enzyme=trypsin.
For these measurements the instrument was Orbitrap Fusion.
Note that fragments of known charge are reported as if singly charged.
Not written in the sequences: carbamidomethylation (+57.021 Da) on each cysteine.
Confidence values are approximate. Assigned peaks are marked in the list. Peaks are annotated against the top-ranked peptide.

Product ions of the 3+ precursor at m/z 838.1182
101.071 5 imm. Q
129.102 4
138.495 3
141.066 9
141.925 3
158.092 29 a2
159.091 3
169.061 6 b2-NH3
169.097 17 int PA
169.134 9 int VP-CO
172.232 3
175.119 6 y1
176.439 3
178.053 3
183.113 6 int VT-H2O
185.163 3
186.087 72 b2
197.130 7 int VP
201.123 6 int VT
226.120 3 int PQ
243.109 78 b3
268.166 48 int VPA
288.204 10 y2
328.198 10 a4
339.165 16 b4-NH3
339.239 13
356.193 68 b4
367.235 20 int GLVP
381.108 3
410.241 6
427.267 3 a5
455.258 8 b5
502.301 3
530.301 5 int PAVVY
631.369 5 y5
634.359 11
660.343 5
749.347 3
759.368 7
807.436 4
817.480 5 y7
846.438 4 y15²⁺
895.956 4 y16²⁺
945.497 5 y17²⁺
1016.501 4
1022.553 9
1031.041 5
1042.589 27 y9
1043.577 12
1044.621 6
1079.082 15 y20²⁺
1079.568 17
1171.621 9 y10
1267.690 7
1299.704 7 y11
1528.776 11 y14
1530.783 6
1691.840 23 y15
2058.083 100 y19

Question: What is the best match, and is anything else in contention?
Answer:
1) NAGLVPAVVYGGDKEPQSVTLELR (0.99)

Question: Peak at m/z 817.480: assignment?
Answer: The peak at m/z 817.480 is y7: the last 7 residues (SVTLELR), charge 1+.

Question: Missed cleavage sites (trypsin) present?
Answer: The missed-cleavage count is 1, with no cut after K14.

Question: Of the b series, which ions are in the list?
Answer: b2, b3, b4 and b5.

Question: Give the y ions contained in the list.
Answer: y1, y2, y5, y7, y9, y10, y11, y14, y15, y16, y17, y19 and y20.